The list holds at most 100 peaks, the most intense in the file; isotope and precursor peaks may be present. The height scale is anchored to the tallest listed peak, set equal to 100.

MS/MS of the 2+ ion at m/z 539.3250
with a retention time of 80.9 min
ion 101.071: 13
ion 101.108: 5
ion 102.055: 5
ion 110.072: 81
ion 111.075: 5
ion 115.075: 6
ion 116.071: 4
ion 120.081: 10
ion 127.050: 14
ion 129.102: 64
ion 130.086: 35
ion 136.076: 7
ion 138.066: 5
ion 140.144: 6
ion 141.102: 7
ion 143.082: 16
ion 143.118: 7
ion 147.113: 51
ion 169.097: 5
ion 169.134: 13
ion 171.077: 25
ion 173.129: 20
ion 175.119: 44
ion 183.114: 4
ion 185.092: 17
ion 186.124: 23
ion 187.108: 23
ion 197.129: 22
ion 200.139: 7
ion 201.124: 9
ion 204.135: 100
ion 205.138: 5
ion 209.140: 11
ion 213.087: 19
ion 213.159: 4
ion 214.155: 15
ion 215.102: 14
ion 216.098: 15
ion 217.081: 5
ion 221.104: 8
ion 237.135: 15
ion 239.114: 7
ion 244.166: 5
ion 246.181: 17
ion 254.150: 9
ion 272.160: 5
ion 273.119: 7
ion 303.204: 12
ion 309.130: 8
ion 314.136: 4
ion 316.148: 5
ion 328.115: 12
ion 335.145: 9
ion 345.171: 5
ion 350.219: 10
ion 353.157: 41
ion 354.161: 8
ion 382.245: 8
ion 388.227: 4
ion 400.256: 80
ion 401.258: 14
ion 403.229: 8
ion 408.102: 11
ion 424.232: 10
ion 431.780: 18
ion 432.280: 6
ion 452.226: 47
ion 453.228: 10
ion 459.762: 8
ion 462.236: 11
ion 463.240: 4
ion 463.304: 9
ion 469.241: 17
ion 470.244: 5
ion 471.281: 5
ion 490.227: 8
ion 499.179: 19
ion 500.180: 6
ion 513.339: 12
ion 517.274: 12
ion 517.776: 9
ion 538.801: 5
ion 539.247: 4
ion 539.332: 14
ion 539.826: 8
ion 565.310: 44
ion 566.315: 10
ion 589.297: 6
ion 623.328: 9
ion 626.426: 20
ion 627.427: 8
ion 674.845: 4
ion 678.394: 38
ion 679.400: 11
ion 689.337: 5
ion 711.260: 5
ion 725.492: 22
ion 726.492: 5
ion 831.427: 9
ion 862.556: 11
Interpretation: [Carbamidomethyl]-GTHVIIPVGK 0.75 or another sequence or form 0.25
Fragment annotation: y1 at 147.113 | y2 at 204.135 | y3 at 303.204 | y4 at 400.256 | y5 at 513.339 | y6 at 626.426 | y7 at 725.492 | y8 at 862.556 | y8^2 at 431.780 | b2 at 216.098 | b3 at 353.157 | b4 at 452.226 | b5 at 565.310 | b6 at 678.394 | b7^2 at 388.227 | y1-H2O at 129.102 | y1-NH3 at 130.086 | y2-H2O at 186.124 | y2-NH3 at 187.108 | y4-H2O at 382.245 | b3-H2O at 335.145 | a4 at 424.232 | int(PV-CO) at 169.134 | int(PV) at 197.129 | int(HV-CO) at 209.140 | int(VI) at 213.159 | int(TH-H2O) at 221.104 | int(HV) at 237.135 | int(TH) at 239.114 | int(PVG) at 254.150 | int(HVI) at 350.219 | int(HVII) at 463.304 | immonium K at 101.108 | immonium H at 110.072 | immonium H M+1 at 111.075 | y2 M+1 at 205.138 | b3 M+1 at 354.161 | y4 M+1 at 401.258 | y8^2 M+1 at 432.280 | b4 M+1 at 453.228 | b5 M+1 at 566.315 | y6 M+1 at 627.427 | b6 M+1 at 679.400 | y7 M+1 at 726.492

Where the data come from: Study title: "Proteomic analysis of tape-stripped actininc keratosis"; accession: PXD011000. Organism: Homo sapiens. Conditions of this sample: material: skin stratum corneum (tape strip); clinical group: normal skin. Proteolysis: trypsin. Fragmentation: HCD; instrument: Q Exactive.